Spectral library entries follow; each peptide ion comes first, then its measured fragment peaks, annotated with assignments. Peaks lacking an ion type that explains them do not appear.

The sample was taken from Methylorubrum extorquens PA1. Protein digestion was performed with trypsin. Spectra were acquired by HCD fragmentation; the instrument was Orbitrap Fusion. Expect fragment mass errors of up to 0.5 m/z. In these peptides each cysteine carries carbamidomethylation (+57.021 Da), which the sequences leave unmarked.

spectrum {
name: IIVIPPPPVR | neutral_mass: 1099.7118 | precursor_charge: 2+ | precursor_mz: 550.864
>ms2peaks
mz=875.7 int=30 y8+ isotope
mz=874.6 int=95 y8+
mz=776.5 int=32 y7+ isotope
mz=775.4 int=86 y7+
mz=663.6 int=187 y6+ isotope
mz=662.4 int=999 y6+
mz=565.4 int=167 y5+
mz=547.4 int=30 y5-H2O+
mz=468.3 int=94 y4+
mz=439.3 int=40 b4+
mz=331.8 int=380 y6++
mz=326.3 int=587 b3+
mz=283.2 int=100 y5++
mz=227.1 int=546 b2+
mz=199.2 int=198 a2+
mz=175.1 int=72 y1+
}
Assignment confidence: very strong